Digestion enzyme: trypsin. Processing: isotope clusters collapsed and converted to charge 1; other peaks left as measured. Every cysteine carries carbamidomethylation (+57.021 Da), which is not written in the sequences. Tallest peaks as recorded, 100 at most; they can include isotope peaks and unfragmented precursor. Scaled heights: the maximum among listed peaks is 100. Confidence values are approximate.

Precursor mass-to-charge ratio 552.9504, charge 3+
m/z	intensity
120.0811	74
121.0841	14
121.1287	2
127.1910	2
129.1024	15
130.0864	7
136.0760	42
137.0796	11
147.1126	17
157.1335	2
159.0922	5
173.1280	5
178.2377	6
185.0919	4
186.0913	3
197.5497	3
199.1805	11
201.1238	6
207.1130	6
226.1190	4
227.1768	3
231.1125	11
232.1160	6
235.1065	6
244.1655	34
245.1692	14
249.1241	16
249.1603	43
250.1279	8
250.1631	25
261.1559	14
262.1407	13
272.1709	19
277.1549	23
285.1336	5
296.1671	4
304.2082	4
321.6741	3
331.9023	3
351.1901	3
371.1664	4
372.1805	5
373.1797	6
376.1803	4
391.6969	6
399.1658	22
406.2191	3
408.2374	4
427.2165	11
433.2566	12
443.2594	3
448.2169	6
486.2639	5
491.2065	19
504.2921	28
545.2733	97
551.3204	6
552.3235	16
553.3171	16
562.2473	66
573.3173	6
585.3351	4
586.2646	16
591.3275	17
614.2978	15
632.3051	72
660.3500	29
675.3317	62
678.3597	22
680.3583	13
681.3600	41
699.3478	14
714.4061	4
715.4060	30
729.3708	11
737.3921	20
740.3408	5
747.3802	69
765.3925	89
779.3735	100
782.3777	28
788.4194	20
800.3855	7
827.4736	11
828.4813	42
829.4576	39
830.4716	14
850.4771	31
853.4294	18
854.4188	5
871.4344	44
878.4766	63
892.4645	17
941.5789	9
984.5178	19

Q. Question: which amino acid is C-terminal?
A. K = lysine.

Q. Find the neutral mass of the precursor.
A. The neutral mass is 1655.829 Da, from (m/z − 1.00728) × 3.

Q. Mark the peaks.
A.
imm(F): 120.0811
imm(F) iso1: 121.0841
y1-H2O: 129.1024
y1-NH3: 130.0864
imm(Y): 136.0760
imm(Y) iso1: 137.0796
y1: 147.1126
imm(W): 159.0922
int(SL-CO): 173.1280
int(SP): 185.0919
int(SL): 201.1238
int(YA-CO): 207.1130
int(YA): 235.1065
int(LY-CO): 249.1603
y2: 262.1407
int(LY): 277.1549
b5++: 296.1671
int(PWD): 399.1658
b3: 433.2566
y3: 448.2169
b4: 504.2921
y4: 545.2733
b5-H2O: 573.3173
b5: 591.3275
y5-H2O: 614.2978
y5: 632.3051
b6-H2O: 660.3500
b6: 678.3597
a7: 737.3921
b7-H2O: 747.3802
b7: 765.3925
y6: 779.3735
a8: 850.4771
b8: 878.4766
y7: 892.4645

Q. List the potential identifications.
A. RLYASSSLFSPWDK
Certainty: 0.99
Other candidates: none in contention

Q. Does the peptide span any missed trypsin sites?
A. n = 1; after R1.